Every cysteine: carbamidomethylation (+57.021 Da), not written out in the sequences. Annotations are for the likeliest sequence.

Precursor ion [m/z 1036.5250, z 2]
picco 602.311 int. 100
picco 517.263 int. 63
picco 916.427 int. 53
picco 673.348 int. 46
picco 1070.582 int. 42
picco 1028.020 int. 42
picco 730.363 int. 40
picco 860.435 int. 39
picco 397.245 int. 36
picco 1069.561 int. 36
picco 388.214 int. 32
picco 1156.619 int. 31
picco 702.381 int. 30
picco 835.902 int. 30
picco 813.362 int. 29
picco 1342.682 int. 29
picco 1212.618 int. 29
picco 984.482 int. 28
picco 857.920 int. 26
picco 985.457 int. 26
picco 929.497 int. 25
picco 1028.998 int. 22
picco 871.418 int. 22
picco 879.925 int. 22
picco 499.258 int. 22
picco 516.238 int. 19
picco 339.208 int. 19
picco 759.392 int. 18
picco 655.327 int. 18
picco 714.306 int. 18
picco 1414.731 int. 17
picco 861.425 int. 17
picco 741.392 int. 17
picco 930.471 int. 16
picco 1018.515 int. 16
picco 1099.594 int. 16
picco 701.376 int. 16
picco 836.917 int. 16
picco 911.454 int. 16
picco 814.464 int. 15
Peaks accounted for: 388.21 [y4] | 397.25 [b4-H2O] | 499.26 [y5-H2O] | 517.26 [y5] | 701.38 [y7] | 730.36 [b7] | 814.46 [y8] | 871.42 [y18-NH3++] | 879.93 [y18++] | 916.43 [b9] | 929.50 [y9] | 1028.02 [precursor-NH3++] | 1099.59 [y11] | 1156.62 [y12] | 1342.68 [y14]
Ranked matches:
* TIVTEDAGEGGLDLAIEGPSK: 90%
Modified residues: none; Formula: C88H146N22O35; Calculated monoisotopic mass: 2071.0321 Da; Matched intensity: 40%; Cleavages seen: 9 of 20; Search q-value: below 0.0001; Observed mass: 2071.035 Da; Specificity: one end was not made by the enzyme

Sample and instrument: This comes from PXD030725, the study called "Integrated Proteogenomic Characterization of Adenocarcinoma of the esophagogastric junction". The biological source of the sample is Homo sapiens. Sample conditions: material: esophagogastric junction tissue. Proteins were proteolysed with trypsin. Acquisition was done on autoflex.